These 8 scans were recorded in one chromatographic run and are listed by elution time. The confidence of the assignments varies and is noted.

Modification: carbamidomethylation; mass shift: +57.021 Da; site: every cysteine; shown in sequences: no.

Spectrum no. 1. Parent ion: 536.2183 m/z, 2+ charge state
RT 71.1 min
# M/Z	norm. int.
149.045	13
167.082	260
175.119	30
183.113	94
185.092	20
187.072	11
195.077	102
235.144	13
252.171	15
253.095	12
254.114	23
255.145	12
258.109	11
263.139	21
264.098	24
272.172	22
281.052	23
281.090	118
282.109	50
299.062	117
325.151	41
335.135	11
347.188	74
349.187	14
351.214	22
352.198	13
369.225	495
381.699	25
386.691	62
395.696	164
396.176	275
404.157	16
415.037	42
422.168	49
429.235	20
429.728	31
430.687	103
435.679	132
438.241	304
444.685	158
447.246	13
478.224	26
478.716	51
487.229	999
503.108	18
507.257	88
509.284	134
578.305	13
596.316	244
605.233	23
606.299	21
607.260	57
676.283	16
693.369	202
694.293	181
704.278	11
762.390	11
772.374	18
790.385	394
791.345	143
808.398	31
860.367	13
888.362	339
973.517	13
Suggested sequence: LS[Phospho]PSAS[Phospho]PPR
How sure: high, 99%
Monoisotopic mass: 1070.4199 Da
From protein: Serine/arginine repetitive matrix protein 1 (Srrm1, Q52KI8)
Protein positions: 386-394
Residues whose order the peaks leave open: L1-S2, A5-S6
Peak labels: 167.082 is int PS-H2O; 175.119 is y1; 183.113 is b2-H3PO4; 185.092 is int PS; 253.095 is a2; 255.145 is y2-NH3; 272.172 is y2; 281.090 is b2; 347.188 is y7-H3PO4²⁺; 351.214 is y3-H2O; 352.198 is y3-NH3; 369.225 is y3; 396.176 is y7²⁺; 430.687 is y8-H3PO4²⁺; 487.229 is precursor-H3PO4²⁺; 509.284 is y5-H3PO4; 596.316 is y6-H3PO4; 605.233 is b6-H3PO4; 607.260 is y5; 676.283 is y6-H2O; 693.369 is y7-H3PO4; 694.293 is y6; 791.345 is y7; 860.367 is y8-H3PO4

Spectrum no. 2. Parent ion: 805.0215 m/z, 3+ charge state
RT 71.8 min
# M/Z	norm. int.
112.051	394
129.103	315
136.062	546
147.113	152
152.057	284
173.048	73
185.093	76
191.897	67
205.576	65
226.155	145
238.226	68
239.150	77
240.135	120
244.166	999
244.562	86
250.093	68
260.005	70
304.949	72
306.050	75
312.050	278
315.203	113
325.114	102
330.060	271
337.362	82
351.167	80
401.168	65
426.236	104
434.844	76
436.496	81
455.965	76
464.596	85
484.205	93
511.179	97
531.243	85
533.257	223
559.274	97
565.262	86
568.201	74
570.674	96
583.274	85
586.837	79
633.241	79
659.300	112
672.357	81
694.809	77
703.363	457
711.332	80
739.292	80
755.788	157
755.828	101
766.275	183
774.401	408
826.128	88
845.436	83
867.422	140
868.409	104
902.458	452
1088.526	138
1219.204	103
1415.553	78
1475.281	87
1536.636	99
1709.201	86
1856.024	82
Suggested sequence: QKEDVEGVGTS[Phospho]DGEGAAGLSSDPK
How sure: low, 60%
Other possibilities: QKEDVEGVGT[Phospho]SDGEGAAGLSSDPK [very low, 30%]
Positional isomers that this scan does not fully resolve.
From protein: Anaphase-promoting complex subunit CDC26 (Cdc26, Q99JP4)
Protein positions: 32-55
Peak labels (top candidate): 129.103 is y1-H2O; 147.113 is y1; 185.093 is b3-NH3²⁺; 226.155 is y2-H2O; 239.150 is b2-H2O; 240.135 is b2-NH3; 244.166 is y2; 401.168 is int DVEG; 484.205 is b4-NH3; 533.257 is y5; 583.274 is b5-NH3; 703.363 is y7; 711.332 is b6-H2O; 774.401 is y8; 845.436 is y9; 867.422 is b8-H2O; 868.409 is b8-NH3; 902.458 is y10; 1088.526 is y12

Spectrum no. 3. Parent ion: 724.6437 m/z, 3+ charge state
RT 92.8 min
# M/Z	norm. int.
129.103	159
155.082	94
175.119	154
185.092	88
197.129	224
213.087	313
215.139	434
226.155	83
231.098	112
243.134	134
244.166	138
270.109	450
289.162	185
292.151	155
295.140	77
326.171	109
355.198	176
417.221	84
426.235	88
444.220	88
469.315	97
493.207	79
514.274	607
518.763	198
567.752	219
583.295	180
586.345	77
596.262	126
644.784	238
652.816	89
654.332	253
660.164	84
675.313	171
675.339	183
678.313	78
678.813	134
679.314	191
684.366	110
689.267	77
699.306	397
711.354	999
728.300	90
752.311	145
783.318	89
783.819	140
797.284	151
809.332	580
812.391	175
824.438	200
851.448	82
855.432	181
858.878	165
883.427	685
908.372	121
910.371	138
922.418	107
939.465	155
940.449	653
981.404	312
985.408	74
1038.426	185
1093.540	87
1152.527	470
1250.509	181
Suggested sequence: S[Phospho]AASREDLAGPDIGAS[Phospho]PQGGR
How sure: medium, 65%
Other possibilities: SAAS[Phospho]REDLAGPDIGAS[Phospho]PQGGR [very low, 30%]
Positional isomers that this scan does not fully resolve.
From protein: Ras-specific guanine nucleotide-releasing factor RalGPS2 (Ralgps2, Q9ERD6)
Protein positions: 293-313
Peak labels (top candidate): 155.082 is int GP; 175.119 is y1; 185.092 is int PD-CO; 213.087 is int PD; 270.109 is int GPD; 289.162 is y3; 292.151 is y6-H3PO4²⁺; 326.171 is int PDI; 417.221 is y4; 444.220 is int ASRE; 514.274 is y5; 518.763 is y11-H3PO4²⁺; 567.752 is y11²⁺; 583.295 is y6-H3PO4; 596.262 is y12²⁺; 654.332 is y7-H3PO4; 679.314 is y14-H2O²⁺; 699.306 is b7-H3PO4; 711.354 is y8-H3PO4; 752.311 is y7; 797.284 is b7; 809.332 is y8; 812.391 is b8-H3PO4; 824.438 is y9-H3PO4; 883.427 is b9-H3PO4; 910.371 is b8; 922.418 is y9; 939.465 is y10-H3PO4; 940.449 is b10-H3PO4; 981.404 is b9; 1038.426 is b10; 1093.540 is y12-H3PO4; 1152.527 is b12-H3PO4; 1250.509 is b12

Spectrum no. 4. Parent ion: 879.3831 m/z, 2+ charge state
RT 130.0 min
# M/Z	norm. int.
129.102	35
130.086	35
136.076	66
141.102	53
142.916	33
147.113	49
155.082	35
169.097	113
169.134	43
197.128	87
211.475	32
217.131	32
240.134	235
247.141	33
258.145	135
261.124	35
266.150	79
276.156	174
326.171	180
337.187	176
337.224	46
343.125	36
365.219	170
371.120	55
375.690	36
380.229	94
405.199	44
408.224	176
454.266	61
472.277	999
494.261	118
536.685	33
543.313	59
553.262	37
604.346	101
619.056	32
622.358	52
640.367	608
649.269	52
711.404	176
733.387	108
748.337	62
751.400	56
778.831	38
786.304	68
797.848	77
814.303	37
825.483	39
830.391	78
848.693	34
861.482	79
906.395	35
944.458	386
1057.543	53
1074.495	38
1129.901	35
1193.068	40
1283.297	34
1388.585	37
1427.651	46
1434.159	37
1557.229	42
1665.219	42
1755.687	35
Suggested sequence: YPSGS[Phospho]EIPVVEDEEK
How sure: low, 60%
Other possibilities: YPS[Phospho]GSEIPVVEDEEK [low, 40%]
Positional isomers that this scan does not fully resolve.
From protein: Supervillin (Svil, Q8K4L3)
Protein positions: 630-644
Peak labels (top candidate): 129.102 is y1-H2O; 130.086 is y1-NH3; 136.076 is imm Y; 147.113 is y1; 258.145 is y2-H2O; 261.124 is b2; 276.156 is y2; 405.199 is y3; 649.269 is y5; 748.337 is y6; 786.304 is a7; 797.848 is y14²⁺; 814.303 is b7; 830.391 is precursor-H3PO4²⁺; 944.458 is y8; 1057.543 is y9

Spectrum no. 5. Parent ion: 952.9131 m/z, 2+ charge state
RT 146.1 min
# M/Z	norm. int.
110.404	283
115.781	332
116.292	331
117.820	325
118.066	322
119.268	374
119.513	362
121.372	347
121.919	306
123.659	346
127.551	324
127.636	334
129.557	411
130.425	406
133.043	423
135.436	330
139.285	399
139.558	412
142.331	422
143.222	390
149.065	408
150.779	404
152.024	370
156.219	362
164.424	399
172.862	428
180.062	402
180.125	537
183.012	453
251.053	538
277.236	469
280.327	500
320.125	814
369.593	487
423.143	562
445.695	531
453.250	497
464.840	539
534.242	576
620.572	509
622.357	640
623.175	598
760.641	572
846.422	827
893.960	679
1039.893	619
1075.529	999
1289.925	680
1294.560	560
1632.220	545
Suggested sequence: S[Phospho]YSSPDITQALQEEEK
How sure: medium, 70%
Other possibilities: SYS[Phospho]SPDITQALQEEEK [very low, 10%]; SYSS[Phospho]PDITQALQEEEK [very low, 5%]
Positional isomers that this scan does not fully resolve.
From protein: Ubiquitin carboxyl-terminal hydrolase 8 (Usp8, Q80U87)
Protein positions: 678-693
Peak labels (top candidate): 320.125 is b3-H3PO4; 534.242 is y4; 846.422 is y7; 1075.529 is y9

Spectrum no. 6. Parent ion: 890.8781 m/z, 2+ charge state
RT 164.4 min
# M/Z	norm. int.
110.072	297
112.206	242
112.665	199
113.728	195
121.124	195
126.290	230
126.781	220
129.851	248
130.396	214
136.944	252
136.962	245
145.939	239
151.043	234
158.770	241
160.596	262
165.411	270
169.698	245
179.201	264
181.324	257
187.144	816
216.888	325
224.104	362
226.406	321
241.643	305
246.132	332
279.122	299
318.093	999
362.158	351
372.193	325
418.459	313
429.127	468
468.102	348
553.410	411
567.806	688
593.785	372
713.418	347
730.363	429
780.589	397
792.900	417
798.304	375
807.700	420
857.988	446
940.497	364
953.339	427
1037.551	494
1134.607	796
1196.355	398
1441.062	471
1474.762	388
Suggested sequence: S[Phospho]QS[Phospho]PSPPPLPEDLEK
How sure: low, 60%
Other possibilities: S[Phospho]QSPS[Phospho]PPPLPEDLEK [very low, 25%]
Positional isomers that this scan does not fully resolve.
From protein: Apoptotic chromatin condensation inducer in the nucleus (Acin1, Q9JIX8)
Protein positions: 387-401
Peak labels (top candidate): 567.806 is y10²⁺; 730.363 is y6; 940.497 is y8; 1037.551 is y9; 1134.607 is y10

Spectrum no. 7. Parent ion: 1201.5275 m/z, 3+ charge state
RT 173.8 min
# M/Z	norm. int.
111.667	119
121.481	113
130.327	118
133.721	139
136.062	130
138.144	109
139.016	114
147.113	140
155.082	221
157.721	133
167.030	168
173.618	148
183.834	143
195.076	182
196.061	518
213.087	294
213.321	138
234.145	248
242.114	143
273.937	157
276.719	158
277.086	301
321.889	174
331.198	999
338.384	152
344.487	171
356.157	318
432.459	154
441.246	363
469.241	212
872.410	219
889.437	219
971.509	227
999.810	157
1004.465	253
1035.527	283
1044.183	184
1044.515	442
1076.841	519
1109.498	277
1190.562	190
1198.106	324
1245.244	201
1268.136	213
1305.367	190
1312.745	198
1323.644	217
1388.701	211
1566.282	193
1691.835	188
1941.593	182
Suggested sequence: EM[Oxidation]PGS[Phospho]NIESS[Phospho]PEVEERPAVLSALDQSQSQPSK
How sure: low, 50%
Other possibilities: EM[Oxidation]PGSNIES[Phospho]S[Phospho]PEVEERPAVLSALDQSQSQPSK [very low, 25%]; EM[Oxidation]PGS[Phospho]NIES[Phospho]SPEVEERPAVLSALDQSQSQPSK [very low, 15%]
Positional isomers that this scan does not fully resolve.
From protein: Serine/arginine repetitive matrix protein 2 (Srrm2, Q8BTI8)
Protein positions: 1221-1252
Peak labels (top candidate): 147.113 is y1; 213.087 is b2-CH4SO; 234.145 is y2; 277.086 is b2; 331.198 is y3; 441.246 is y4-H2O; 872.410 is y8-NH3; 889.437 is y8; 1004.465 is y9; 1035.527 is y19²⁺; 1109.498 is y30³⁺; 1198.106 is y22²⁺; 1388.701 is y13

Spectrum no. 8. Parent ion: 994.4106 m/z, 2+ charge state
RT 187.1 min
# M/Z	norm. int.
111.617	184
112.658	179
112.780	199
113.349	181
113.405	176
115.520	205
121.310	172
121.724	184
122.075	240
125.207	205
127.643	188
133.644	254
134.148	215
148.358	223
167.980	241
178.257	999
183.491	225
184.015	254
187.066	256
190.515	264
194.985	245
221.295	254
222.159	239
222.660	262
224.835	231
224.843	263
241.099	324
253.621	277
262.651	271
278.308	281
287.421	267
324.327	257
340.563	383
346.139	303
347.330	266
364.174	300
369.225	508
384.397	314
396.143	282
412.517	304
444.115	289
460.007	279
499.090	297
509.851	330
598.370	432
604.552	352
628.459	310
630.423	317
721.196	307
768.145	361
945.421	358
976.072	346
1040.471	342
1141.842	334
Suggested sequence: S[Phospho]FEVEEIEPPNST[Phospho]PPR
How sure: low, 45%
Other possibilities: S[Phospho]FEVEEIEPPNS[Phospho]TPPR [very low, 15%]
Positional isomers that this scan does not fully resolve.
Peak labels (top candidate): 346.139 is b3-H3PO4; 369.225 is y3; 444.115 is b3; 945.421 is y8

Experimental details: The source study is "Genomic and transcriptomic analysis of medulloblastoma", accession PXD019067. Organism(s): Mus musculus. The study asks how loss of the nuclear-envelope phosphatase CTDNEP1 drives MYC-amplified medulloblastoma. Label-free phosphoproteomics compared primary cerebellar neural progenitor cells from Ctdnep1 conditional knockout mice with control mice to find candidate CTDNEP1 substrates. Recorded for this sample: material: cerebellar neural progenitor cells (primary culture); extract: phosphopeptides. The digesting enzyme was trypsin. These spectra were measured on LTQ Orbitrap Elite.